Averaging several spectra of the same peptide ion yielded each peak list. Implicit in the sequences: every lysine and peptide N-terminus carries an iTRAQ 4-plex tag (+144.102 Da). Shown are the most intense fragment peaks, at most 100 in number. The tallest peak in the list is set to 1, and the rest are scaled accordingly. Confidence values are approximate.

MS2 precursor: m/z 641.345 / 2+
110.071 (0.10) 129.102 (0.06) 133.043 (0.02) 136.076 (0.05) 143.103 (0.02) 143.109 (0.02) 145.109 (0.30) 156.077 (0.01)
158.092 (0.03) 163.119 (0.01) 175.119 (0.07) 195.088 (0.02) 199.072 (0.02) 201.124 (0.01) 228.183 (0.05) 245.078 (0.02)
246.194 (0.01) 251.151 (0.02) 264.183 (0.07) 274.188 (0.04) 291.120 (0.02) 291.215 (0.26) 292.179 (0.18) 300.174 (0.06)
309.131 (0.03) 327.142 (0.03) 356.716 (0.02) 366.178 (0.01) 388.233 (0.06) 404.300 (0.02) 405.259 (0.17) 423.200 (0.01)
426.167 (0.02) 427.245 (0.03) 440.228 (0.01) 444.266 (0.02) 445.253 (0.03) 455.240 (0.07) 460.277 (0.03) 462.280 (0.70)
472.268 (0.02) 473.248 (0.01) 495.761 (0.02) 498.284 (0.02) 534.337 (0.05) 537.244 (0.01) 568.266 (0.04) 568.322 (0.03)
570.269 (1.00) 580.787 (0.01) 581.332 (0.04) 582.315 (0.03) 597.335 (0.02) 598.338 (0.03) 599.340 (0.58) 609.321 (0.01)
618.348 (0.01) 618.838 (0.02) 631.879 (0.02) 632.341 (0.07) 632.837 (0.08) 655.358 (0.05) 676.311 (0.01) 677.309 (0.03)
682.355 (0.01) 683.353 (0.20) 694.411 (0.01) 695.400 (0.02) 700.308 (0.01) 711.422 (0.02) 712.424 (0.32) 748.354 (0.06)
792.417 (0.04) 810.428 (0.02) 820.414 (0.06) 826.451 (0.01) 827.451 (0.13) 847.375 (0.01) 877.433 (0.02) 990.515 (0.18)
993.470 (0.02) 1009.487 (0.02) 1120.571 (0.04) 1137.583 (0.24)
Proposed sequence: FYDIHGNK
Chance of being right: 99%
Elemental formula: C54[13C]6H88N14[15N]2O15
Theoretical neutral mass: 1280.6757 Da
Intensity explained: 80%
Order not shown by the fragments: none
Fragment assignments:
ion	m/z
immonium H	110.07
immonium Y	136.08
whole tag	145.11
int(HG)	195.09
int(IH)	251.15
a1	264.18
y1-NH3	274.19
y1	291.22
b1	292.18
y4²⁺	300.17
int(HGN)	309.13
y5²⁺	356.72
int(DIH)	366.18
y2-NH3	388.23
y2	405.26
int(DIHG)	423.20
a2	427.25
y3-H2O	444.27
y3-NH3	445.25
b2	455.24
y3	462.28
y7²⁺	495.76
b3	570.27
y4-H2O	581.33
y4-NH3	582.32
y4	599.34
precursor-H2O²⁺	632.34
precursor-NH3²⁺	632.84
a4	655.36
b4	683.35
y5-NH3	695.40
y5	712.42
a5	792.42
y6-NH3	810.43
b5	820.41
y6	827.45
b6	877.43
y7	990.52

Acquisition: The sample was taken from Plasmodium falciparum. Fragmented by HCD.